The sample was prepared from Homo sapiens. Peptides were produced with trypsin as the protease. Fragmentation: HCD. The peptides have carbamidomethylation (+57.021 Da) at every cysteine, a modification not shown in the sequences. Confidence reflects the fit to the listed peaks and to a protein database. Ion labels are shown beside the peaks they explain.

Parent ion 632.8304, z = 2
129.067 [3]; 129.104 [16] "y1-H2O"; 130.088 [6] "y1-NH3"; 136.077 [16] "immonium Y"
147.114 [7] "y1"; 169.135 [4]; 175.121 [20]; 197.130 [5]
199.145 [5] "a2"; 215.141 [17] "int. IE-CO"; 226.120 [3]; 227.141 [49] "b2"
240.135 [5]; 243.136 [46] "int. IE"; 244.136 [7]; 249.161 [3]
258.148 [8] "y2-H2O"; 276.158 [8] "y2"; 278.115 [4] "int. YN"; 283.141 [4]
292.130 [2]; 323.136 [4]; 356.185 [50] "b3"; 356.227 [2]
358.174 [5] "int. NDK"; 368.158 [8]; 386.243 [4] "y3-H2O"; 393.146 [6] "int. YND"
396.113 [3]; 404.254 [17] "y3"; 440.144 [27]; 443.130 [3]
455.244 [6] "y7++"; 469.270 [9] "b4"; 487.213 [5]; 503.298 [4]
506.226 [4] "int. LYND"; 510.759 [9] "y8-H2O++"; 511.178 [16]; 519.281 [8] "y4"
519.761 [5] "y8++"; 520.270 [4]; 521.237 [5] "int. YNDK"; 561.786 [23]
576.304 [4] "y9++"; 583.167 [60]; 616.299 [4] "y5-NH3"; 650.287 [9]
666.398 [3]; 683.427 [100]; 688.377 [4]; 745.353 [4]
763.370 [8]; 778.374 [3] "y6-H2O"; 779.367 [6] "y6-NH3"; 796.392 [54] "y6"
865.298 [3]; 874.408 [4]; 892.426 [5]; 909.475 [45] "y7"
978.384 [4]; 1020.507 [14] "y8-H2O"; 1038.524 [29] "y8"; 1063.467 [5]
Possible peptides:
1. [Acetyl]-AIELYNDKEK (0.99)
Error: +9.1 ppm
Matched intensity: 56%
From protein: Ubiquitin thioesterase otulin (OTULIN, Q96BN8)
Protein's organism: Homo sapiens
Precursor neutral mass: 1263.646 Da
Order not shown by the fragments: Y5-N6